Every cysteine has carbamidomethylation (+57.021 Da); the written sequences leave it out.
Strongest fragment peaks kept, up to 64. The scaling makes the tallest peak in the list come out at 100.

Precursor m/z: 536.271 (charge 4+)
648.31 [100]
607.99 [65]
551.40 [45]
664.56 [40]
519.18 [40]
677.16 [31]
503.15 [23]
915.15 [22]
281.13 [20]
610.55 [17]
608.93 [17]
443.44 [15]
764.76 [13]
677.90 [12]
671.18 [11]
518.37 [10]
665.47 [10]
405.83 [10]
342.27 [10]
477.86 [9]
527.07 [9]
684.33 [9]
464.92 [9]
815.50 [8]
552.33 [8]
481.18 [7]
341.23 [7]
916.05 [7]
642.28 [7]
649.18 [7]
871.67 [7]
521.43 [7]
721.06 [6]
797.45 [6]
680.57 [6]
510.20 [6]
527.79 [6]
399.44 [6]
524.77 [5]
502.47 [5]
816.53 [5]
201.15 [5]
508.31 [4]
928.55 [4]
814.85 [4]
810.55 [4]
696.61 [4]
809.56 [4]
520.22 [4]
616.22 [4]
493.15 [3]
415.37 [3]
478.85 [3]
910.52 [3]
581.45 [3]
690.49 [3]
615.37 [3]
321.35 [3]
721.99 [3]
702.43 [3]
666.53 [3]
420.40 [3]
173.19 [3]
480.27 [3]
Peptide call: ISLSDVSLLIFDECHHTR
Match confidence: high, 99%
PTMs: only the fixed ones | Elemental formula: C93H148N26O30S | Matched intensity: 57% | Backbone bonds with an ion: 9 of 17 | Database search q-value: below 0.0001 | Observed mass: 2141.055 Da
Peak labels:
mz,ion
477.86,y7++
551.40,y8++ +F
607.99,y9++ +I
405.83,y9+++
664.56,y10++ +L
443.44,y10+++
721.06,y11++ +L
764.76,y12++ +S
915.15,y15++ +SDV
610.55,y15+++
648.31,y16+++ +L
677.16,y17+++ +S
201.15,b2 +IS
615.37,b6
702.43,b7 +S
815.50,b8 +L
928.55,b9 +L
464.92,b9++
684.33,b7-H2O
173.19,a2
816.53,b8 isotope

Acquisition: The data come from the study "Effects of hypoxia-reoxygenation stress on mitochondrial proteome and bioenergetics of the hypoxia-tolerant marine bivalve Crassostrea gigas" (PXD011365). The sample was prepared from Magallana gigas. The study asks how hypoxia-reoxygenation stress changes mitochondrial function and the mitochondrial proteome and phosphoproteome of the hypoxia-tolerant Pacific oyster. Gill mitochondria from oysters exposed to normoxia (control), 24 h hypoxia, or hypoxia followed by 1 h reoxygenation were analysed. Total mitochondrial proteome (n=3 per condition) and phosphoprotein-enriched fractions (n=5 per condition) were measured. Experimental condition: material: gill mitochondria; extract: phosphoprotein-enriched mitochondrial proteins. Protein digestion was performed with trypsin. Fragment masses are of low resolution, good to about 0.5 m/z.